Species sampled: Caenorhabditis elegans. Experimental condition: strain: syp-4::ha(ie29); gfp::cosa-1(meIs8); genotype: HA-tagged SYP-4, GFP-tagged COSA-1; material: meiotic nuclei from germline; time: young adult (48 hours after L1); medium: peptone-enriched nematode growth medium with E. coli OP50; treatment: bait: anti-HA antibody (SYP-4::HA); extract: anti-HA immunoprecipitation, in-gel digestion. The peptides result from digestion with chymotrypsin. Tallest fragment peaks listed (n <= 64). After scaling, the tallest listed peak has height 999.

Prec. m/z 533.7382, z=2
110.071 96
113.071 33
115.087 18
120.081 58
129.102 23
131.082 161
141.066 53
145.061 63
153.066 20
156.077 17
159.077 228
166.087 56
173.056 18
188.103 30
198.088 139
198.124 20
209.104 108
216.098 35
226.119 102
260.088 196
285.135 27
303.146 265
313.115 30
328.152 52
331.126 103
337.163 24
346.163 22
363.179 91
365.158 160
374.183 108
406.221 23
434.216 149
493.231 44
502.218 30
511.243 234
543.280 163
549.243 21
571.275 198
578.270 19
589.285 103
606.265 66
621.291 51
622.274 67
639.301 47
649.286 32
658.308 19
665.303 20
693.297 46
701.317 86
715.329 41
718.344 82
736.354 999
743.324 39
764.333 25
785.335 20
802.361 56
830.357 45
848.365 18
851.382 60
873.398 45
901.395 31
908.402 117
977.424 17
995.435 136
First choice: ASGDPQHAHF
P(correct): 0.99
Molecular formula: C46H63N15O15; Matched intensity: 78%; Backbone bonds with an ion: 9 of 9; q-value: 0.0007; Organism: Caenorhabditis elegans; Stretches of unproven order: none
Fragment matches: 166.087 is y1, 303.146 is y2, 374.183 is y3, 511.243 is y4, 639.301 is y5, 736.354 is y6, 851.382 is y7, 908.402 is y8, 995.435 is y9, 159.077 is b2, 216.098 is b3, 331.126 is b4, 693.297 is b7, 764.333 is b8, 901.395 is b9, 285.135 is y2-18, 493.231 is y4-18, 622.274 is y5-17, 977.424 is y9-18, 141.066 is b2-18, 198.088 is b3-18, 313.115 is b4-18, 131.082 is a2, 188.103 is a3, 665.303 is a7, 873.398 is a9, 145.061 is SG internal, 173.056 is GD internal, 198.124 is PQ-28 internal, 209.104 is HA internal, 226.119 is PQ internal, 260.088 is SGD internal, 337.163 is QHA internal, 346.163 is HAH internal, 363.179 is PQH internal, 434.216 is PQHA internal, 571.275 is PQHAH internal, 110.071 is immonium H, 120.081 is immonium F